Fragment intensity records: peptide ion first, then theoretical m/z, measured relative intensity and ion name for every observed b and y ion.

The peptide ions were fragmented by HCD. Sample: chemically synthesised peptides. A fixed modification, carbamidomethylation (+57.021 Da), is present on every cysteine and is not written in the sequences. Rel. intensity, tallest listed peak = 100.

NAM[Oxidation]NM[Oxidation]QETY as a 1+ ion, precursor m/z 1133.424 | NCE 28
333.1227	48	b3
447.1656	49	b4
594.2010	100	b5
722.2596	76	b6
851.3022	76	b7
952.3499	65	b8

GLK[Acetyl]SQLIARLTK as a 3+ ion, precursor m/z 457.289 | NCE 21
147.1128	1	y1
171.1128	11	b2
341.2183	14	b3
351.2371	2	y6 2+
407.7791	2	y7 2+
471.8084	3	y8 2+
515.3244	60	y9 2+
556.3090	1	b5
588.3828	4	y5
600.3771	100	y10 2+
669.3930	2	b6
701.4669	2	y6
814.5509	1	y7

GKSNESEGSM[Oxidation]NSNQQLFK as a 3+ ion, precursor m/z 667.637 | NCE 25
147.1128	68	y1
186.1237	25	b2
273.1557	3	b3
294.1812	100	y2
302.1403	2	b6 2+
387.1987	7	b4
395.1723	2	b8 2+
407.2653	40	y3
432.7323	7	y7 2+
438.6883	2	b9 2+
489.7538	7	y8 2+
512.2060	9	b10 2+
516.2413	19	b5
535.3239	31	y4
563.2715	23	y9 2+
569.2275	11	b11 2+
603.2733	12	b6
606.7875	5	y10 2+
612.7435	21	b12 2+
635.2982	24	y11 2+
663.3824	33	y5
669.7650	9	b13 2+
699.8195	3	y12 2+
732.3159	35	b7
733.7943	16	b14 2+
743.3356	12	y13 2+
777.4254	78	y6
789.3373	31	b8
797.8235	10	b15 2+
854.3656	18	b16 2+
864.4574	61	y7
876.3694	35	b9
908.3943	3	y16 2+
927.8998	5	b17 2+
978.5003	86	y8
1023.4048	15	b10
1125.5358	7	y9
1137.4478	8	b11
1269.5892	3	y11
1594.6398	3	b15

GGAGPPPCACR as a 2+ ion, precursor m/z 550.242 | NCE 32
115.0502	1	b2
175.1190	2	y1
186.0873	7	b3
243.1088	14	b4
332.1387	10	y5 2+
335.1496	2	y2
340.1616	10	b5
380.6651	48	y6 2+
406.1867	3	y3
429.1915	100	y7 2+
437.2143	5	b6
457.7022	11	y8 2+
566.2173	3	y4
663.2701	42	y5
760.3229	93	y6
857.3757	45	y7
914.3971	12	y8

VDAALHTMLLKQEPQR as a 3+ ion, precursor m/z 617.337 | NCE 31
175.1190	24	y1
215.1026	57	b2
286.1397	30	b3
357.1768	8	b4
393.2169	11	y6 2+
400.2303	57	y3
529.2729	27	y4
622.3450	27	y10 2+
657.3315	100	y5
690.8745	92	y11 2+
708.3675	8	b7
747.4165	24	y12 2+
782.9351	35	y13 2+
785.4265	51	y6
818.4536	59	y14 2+
839.4080	5	b8
875.9670	81	y15 2+
898.5105	22	y7
952.4921	27	b9
1011.5945	8	y8
1065.5762	8	b10
1142.6350	8	y9
1243.6827	24	y10

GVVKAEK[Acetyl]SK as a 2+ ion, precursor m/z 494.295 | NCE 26
147.1128	19	y1
157.0972	25	b2
234.1448	12	y2
256.1656	16	b3
366.7162	45	y6 2+
384.2605	2	b4
404.2504	12	y3
416.2504	86	y7 2+
455.2976	8	b5
465.7846	8	y8 2+
533.2930	21	y4
584.3402	5	b6
604.3301	100	y5
732.4250	69	y6
754.4457	6	b7
831.4935	39	y7
841.4778	8	b8

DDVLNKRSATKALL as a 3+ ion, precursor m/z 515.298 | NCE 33
132.1019	30	y1
231.0612	62	b2
245.1860	25	y2
316.2231	2	y3
330.1296	32	b3
421.2299	4	b7 2+
430.2716	5	y8 2+
443.2137	3	b4
444.3181	3	y4
494.3191	11	y9 2+
545.3657	2	y5
550.7884	3	b10 2+
551.3406	53	y10 2+
607.8826	100	y11 2+
614.8359	28	b11 2+
650.3544	37	b12 2+
657.4168	39	y12 2+
706.8964	17	b13 2+
714.9303	9	y13 2+
859.5359	1	y8
1101.6738	1	y10

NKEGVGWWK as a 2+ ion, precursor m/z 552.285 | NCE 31
147.1128	21	y1
243.1452	23	b2
333.1921	41	y2
372.1878	23	b3
429.2092	2	b4
495.2638	32	y8 2+
519.2714	5	y3
528.2776	6	b5
576.2929	26	y4
585.2991	3	b6
675.3613	6	y5
732.3828	73	y6
771.3784	11	b7
861.4254	100	y7
957.4577	5	b8
989.5203	3	y8

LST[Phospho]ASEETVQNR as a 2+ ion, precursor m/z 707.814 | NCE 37
175.1190	19	y1
201.1234	16	b2
289.1619	14	y2
382.1374	8	b3
417.2205	37	y3
516.2889	29	y4
540.2065	3	b5
617.3365	67	y5
746.3792	71	y6
875.4218	63	y7
962.4537	100	y8
1033.4908	41	y9

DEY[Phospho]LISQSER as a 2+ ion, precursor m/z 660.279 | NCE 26
175.1190	12	y1
245.0768	18	b2
304.1616	2	y2
391.1936	14	y3
488.1065	63	b3
519.2521	10	y4
538.2446	2	y8 2+
601.1906	46	b4
602.7659	2	y9 2+
606.2842	100	y5
714.2746	11	b5
719.3682	45	y6
832.4523	30	y7
1075.4819	31	y8

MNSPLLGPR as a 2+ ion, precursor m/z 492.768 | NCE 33
175.1190	27	y1
246.0907	51	b2
272.1717	9	y2
326.7107	23	y6 2+
329.1932	45	y3
333.1227	18	b3
370.2267	2	y7 2+
442.2773	44	y4
555.3613	28	y5
652.4141	100	y6
739.4461	83	y7
853.4890	45	y8

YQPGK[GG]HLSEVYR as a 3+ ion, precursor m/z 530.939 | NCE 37
175.1190	50	y1
292.1292	20	b2
338.1823	15	y2
437.2507	18	y3
452.2378	19	y7 2+
566.2933	19	y4
573.3067	23	y8 2+
601.8174	27	y9 2+
650.3439	100	y10 2+
653.3253	92	y5
766.4094	71	y6
903.4683	77	y7
1145.6062	8	y8
1202.6277	11	y9

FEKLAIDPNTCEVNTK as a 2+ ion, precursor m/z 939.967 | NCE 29
147.1128	5	y1
248.1605	7	y2
277.1183	11	b2
362.2034	15	y3
405.2133	13	b3
461.2718	5	y4
518.2973	38	b4
589.3344	25	b5
702.4185	18	b6
750.3451	5	y6
801.9114	15	y14 2+
817.4454	22	b7
851.3928	7	y7
1062.4884	100	y9
1177.5154	40	y10
1290.5995	22	y11
1361.6366	29	y12
1474.7206	13	y13